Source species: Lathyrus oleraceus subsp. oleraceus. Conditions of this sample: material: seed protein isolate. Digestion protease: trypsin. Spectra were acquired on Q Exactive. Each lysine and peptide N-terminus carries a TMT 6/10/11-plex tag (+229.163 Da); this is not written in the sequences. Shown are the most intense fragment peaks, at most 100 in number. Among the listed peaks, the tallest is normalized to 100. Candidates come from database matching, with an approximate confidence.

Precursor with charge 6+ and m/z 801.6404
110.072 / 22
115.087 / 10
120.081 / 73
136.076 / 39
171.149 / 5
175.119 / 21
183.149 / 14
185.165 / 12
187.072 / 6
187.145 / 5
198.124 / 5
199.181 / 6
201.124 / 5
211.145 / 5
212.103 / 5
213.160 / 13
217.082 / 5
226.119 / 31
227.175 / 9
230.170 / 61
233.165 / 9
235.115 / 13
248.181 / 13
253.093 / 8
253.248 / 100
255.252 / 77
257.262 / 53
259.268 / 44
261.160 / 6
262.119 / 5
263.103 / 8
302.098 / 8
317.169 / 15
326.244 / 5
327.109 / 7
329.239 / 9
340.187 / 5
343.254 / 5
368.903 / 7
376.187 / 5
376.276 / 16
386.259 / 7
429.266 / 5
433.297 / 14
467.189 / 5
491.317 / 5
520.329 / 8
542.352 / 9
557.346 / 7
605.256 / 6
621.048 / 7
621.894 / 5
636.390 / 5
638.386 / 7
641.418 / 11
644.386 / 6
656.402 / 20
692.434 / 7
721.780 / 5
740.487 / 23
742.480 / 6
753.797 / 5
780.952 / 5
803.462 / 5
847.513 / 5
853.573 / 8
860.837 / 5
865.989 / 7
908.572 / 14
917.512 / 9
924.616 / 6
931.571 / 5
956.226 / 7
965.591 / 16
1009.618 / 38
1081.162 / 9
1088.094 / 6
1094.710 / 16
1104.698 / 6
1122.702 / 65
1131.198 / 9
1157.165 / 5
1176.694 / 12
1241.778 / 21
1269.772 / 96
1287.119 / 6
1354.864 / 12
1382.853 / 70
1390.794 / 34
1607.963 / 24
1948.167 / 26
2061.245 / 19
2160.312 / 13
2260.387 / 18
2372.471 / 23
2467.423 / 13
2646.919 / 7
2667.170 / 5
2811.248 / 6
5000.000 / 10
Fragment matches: y1 +R 175.119; y13^3 621.048; y14 +S 1948.167; y15 +L 2061.245; y16 +V 2160.312; y17^3 +V 753.797; y18 +L 2372.471; b3^2 +SKP 386.259; b4 +H 908.572; b5 +T 1009.618; b6 +L 1122.702; b7 +F 1269.772; b8 +L 1382.853; b10 +PQ 1607.963; b6-H2O 1104.698; a6 1094.710; a7 1241.778; a8 1354.864; int(DAD) 302.098; int(ILV) 326.244; int(DFI) 376.187; int(PQYTD) 605.256; H immonium 110.072; F immonium 120.081; Y immonium 136.076; intact tag 230.170
Ranked matches:
- SKPHTLFLPQYTDADFILVVLSGKATLTVLKSNDR (90%)
Modifications: only the fixed ones | Calculated mass: 4803.7714 Da | Precursor error: +5.7 ppm | Residues the ladder does not order: S1-P3, P9-Q10, Y11-I17, G23-D34